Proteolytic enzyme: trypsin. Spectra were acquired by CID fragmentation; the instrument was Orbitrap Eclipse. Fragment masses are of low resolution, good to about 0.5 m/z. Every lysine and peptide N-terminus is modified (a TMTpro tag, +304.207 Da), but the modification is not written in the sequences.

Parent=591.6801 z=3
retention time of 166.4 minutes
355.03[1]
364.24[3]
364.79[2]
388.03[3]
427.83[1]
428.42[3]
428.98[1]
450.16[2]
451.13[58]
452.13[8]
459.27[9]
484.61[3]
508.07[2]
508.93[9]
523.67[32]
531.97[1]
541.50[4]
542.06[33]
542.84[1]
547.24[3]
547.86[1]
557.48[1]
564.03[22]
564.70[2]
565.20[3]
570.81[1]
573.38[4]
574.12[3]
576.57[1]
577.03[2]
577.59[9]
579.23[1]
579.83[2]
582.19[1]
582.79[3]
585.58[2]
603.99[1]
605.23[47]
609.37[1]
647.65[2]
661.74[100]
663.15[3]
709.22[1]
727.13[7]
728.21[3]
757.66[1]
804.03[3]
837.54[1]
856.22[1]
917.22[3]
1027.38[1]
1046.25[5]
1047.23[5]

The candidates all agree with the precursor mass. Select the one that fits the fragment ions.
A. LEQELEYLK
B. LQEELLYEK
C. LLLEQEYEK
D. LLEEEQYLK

Final answer: A, LEQELEYLK. Ion types: b and y; matched: 10 for A, 5 for B, 2 for C and 7 for D.

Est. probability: 99%
Assigned peaks: y3++ (364.24); y4++ (428.42); b5-H2O++ (450.16); y1 (451.13); y1 isotope (452.13); b5++ (459.27); b6++ (523.67); y2 (564.03); b7++ (605.23); b8++ (661.74); y3 (727.13); y3 isotope (728.21); b4 (804.03); b5 (917.22); b6 (1046.25)